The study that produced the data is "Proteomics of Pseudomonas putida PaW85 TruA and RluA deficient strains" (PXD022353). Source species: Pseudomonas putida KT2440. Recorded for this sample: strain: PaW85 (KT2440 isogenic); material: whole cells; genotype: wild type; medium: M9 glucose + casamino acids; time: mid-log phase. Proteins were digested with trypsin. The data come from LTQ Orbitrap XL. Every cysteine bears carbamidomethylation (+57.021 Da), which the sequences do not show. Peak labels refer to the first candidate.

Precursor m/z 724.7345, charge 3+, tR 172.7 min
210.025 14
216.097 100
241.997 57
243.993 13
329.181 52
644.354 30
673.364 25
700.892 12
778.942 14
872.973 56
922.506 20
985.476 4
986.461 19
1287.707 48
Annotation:
216.097,b2
329.181,b3
644.354,y11²⁺
673.364,y6
700.892,y12²⁺
778.942,y14²⁺
872.973,y16²⁺
922.506,y17²⁺
1287.707,y11
Rank 1: TNLVGMGVLPLEFKPGTDRK, 0.90
Molecular formula: C97H162N26O28S; Theoretical neutral mass: 2171.1773 Da; Mass error: +2.0 ppm; Backbone bonds with an ion: 7 of 19; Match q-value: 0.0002; Organism: Pseudomonas putida; Observed mass: 2171.182 Da; Residues the ladder does not order: T1-N2, G5-M6, G7-V8, P10-K14, P15-K20